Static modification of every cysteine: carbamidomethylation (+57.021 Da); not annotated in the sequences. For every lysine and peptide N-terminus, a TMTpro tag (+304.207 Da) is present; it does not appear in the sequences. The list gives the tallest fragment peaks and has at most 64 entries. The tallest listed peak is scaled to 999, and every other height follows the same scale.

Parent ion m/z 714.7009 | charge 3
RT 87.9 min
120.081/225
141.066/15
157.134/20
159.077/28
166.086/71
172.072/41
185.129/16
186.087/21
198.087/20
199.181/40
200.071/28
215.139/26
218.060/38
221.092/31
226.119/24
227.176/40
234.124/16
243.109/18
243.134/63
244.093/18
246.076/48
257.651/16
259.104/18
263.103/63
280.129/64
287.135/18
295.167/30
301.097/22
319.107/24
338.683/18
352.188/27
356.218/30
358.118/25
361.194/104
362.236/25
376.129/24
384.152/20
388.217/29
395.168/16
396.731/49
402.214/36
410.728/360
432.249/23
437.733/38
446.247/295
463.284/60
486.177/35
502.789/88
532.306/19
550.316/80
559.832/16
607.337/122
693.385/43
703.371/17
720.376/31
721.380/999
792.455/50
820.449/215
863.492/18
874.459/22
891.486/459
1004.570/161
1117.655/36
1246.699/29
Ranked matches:
* GTSGNVALLELGCGTGANF (prob. 99%)
Chemical formula: C85[13C]7H149N23[15N]2O31S
Calculated monoisotopic mass: 2141.0748 Da
Bond coverage: 12 of 18
From protein: Thiol S-methyltransferase TMT1B (Tmt1b, Q9DD20)
Organism: Mus musculus
Measured neutral mass: 2141.081 Da
Peak identities:
ion	m/z
immonium F	120.081
internal GT-H2O	141.066
internal AL-CO	157.134
internal GT	159.077
y1	166.086
internal GN	172.072
internal AL	185.129
internal AN	186.087
internal LL-CO	199.181
internal LE-CO	215.139
internal GC	218.060
internal LL	227.176
internal GAN	243.109
internal LE	243.134
internal SGN	259.104
y2-NH3	263.103
y2	280.129
internal GTGA	287.135
internal CGT-H2O	301.097
internal CGT	319.107
internal LLE	356.218
b1	362.236
internal GCGT	376.129
b2	463.284
b3-H2O	532.306
b3	550.316
b4	607.337
a5	693.385
b5-H2O	703.371
b5	721.380
a6	792.455
b6	820.449
a7	863.492
b7-NH3	874.459
b7	891.486
b8	1004.570
b9	1117.655
b10	1246.699

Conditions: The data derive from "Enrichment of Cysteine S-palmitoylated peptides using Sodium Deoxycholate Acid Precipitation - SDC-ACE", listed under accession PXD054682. Species in the dataset: Acyrthosiphon pisum and Mus musculus. Recorded for this sample: material: tissue membrane protein fraction (pooled TMT mix of six tissues); tmt channels: kidney, heart, brain, liver, brown adipose tissue, white adipose tissue (2 replicates each), tissue mixture; extract: SDC-ACE enriched de-palmitoylated peptides; method: TMTpro labelling, high pH RP fractionation, Orbitrap Exploris 480, HCD; fraction: high pH fraction 05. Enzyme: trypsin. Fragmentation: HCD.